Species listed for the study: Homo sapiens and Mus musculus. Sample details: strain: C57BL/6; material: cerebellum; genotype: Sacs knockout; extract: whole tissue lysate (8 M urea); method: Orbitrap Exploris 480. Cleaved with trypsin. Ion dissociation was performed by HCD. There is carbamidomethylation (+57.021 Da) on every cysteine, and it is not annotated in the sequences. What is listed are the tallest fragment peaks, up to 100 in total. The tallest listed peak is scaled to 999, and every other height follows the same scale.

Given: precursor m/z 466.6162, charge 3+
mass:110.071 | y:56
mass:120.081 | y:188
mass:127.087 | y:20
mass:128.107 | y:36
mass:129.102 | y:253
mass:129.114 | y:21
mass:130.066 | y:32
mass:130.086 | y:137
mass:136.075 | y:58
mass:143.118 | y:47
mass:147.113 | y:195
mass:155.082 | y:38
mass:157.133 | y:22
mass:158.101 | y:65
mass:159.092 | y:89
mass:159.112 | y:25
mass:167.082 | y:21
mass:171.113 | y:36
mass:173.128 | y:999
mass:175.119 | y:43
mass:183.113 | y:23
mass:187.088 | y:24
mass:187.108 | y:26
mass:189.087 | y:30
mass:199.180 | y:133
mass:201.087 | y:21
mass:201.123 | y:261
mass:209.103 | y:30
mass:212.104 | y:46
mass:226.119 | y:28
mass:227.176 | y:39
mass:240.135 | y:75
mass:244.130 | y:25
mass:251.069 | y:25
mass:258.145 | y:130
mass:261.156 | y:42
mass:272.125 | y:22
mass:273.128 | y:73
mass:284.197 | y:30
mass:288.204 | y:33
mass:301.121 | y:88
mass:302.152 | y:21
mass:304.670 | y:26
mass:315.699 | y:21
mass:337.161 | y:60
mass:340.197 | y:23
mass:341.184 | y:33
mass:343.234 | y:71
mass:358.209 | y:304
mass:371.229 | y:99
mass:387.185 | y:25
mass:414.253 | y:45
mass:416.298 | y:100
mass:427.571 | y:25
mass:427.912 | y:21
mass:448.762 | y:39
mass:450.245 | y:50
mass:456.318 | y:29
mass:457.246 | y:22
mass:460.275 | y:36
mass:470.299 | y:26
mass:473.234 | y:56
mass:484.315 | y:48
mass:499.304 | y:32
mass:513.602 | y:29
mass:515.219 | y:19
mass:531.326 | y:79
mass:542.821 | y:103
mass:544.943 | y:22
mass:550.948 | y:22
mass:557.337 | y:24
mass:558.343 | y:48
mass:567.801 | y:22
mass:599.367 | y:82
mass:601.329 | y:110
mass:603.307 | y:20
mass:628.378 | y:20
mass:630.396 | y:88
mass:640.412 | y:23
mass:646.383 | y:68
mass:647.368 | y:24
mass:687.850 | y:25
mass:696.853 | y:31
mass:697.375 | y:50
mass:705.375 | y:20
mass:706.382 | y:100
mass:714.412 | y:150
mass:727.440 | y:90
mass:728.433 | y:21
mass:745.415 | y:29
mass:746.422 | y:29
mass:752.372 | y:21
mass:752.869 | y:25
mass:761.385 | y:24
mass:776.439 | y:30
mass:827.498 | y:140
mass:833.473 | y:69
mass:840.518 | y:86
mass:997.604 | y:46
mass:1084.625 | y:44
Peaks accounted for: 147.113 = y1, 261.156 = y2, 358.209 = y3, 473.234 = y4, 601.329 = y5, 714.412 = y6, 827.498 = y7, 414.253 = y7^2, 997.604 = y9, 499.304 = y9^2, 1084.625 = y10, 542.821 = y10^2, 599.367 = y11^2, 201.123 = b2, 129.102 = y1-18, 130.086 = y1-17, 244.130 = y2-17, 340.197 = y3-18, 341.184 = y3-17, 183.113 = b2-18, 173.128 = a2, 143.118 = int GL-28, 171.113 = int GL, 199.180 = int LL-28, 212.104 = int PN, 227.176 = int LL, 240.135 = int LSG-18, 258.145 = int LSG, 284.197 = int GLL, 371.229 = int LLSG, 470.299 = int LIKD
Peptide candidates: {"SLLSGLLIKDPNK": "99%"}
Error: -1.6 ppm; Matched intensity: 57%; Cleavages seen: 10 of 12; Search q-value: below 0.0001; Measured neutral mass: 1396.827 Da; Stretches of unproven order: S1-L2, G5-L6